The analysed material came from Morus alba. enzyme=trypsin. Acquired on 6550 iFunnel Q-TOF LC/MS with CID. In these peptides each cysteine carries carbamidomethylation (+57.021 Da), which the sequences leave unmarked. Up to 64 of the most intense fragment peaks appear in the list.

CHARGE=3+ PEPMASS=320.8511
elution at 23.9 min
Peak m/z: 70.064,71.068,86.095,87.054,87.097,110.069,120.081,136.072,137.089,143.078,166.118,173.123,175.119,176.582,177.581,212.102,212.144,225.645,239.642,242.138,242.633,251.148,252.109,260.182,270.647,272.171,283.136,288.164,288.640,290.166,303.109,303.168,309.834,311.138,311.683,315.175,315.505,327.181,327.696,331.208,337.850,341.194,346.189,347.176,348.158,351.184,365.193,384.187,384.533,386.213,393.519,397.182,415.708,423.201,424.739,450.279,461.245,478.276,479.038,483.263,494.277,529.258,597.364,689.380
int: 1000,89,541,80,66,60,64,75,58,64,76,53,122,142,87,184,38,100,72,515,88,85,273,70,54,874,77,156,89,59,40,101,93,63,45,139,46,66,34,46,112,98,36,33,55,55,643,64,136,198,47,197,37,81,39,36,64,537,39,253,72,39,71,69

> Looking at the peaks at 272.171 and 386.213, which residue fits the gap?
The interval measures 114.042 and matches asparagine (N), residue mass 114.043.

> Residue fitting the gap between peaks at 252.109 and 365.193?
The gap is 113.084, which matches leucine or isoleucine (L/I), residue mass 113.084.

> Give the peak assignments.
m/z 175.119: y(1)
m/z 272.171: y(2)
m/z 386.213: y(3)
m/z 483.263: y(4)
m/z 242.138: y(4)++
m/z 252.109: b(2)
m/z 365.193: b(3)
m/z 478.276: b(4)
m/z 239.642: b(4)++
m/z 288.164: b(5)++
m/z 689.380: b(6)
m/z 290.166: y(5)-NH3++
m/z 347.176: b(3)-H2O
m/z 461.245: b(4)-NH3
m/z 87.054: a(1)
m/z 450.279: a(4)
m/z 315.175: parent-NH3+++
m/z 212.102: int. PN
m/z 251.148: int. HL
m/z 70.064: P immonium
m/z 86.095: L/I immonium
m/z 110.069: H immonium
m/z 87.097: L/I immonium isotope

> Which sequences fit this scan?
NHLLPNPR, probability 99%

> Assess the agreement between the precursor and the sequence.
We calculate m/z 320.8506, so the error is +1.4 ppm.

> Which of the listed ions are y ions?
y1, y2, y3 and y4.